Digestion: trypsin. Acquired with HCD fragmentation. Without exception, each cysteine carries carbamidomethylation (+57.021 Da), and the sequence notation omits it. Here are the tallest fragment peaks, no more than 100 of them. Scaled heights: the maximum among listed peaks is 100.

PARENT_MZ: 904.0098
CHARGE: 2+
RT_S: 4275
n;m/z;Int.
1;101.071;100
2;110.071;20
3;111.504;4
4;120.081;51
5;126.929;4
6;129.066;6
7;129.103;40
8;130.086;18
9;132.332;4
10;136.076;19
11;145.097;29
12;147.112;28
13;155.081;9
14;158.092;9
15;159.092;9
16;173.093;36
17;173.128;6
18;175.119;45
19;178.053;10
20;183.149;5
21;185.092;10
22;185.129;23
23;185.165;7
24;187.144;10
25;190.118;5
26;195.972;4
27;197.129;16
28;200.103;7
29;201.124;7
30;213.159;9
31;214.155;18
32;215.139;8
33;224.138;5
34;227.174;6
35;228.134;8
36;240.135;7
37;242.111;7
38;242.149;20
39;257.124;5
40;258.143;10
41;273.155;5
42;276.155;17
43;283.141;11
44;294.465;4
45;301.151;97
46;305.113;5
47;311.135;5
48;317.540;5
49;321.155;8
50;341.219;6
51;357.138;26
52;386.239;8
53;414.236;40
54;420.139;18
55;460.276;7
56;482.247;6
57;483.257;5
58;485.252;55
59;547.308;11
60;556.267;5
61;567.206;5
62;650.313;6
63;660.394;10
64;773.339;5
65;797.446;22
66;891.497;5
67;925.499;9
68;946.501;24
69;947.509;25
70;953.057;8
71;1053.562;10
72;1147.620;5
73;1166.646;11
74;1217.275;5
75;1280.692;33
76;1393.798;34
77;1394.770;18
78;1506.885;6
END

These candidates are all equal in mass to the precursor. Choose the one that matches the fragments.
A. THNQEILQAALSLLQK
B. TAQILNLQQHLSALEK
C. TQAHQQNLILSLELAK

Candidate B, TAQILNLQQHLSALEK.

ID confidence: very strong, 99%
Matched peaks: y1 147.11, y2 276.16, y4 460.28, y5 547.31, y6 660.39, y7 797.45, y8 925.50, y9 1053.56, y10 1166.65, y11 1280.69, y12 1393.80, y13 1506.89, b2 173.09, b3 301.15, b4 414.24, b10 1147.62, y1-H2O 129.10, y1-NH3 130.09, y2-H2O 258.14, b2-H2O 155.08, b3-H2O 283.14, a2 145.10, a3 273.16, a4 386.24, int(ILN) 341.22, immonium Q 101.07, immonium H 110.07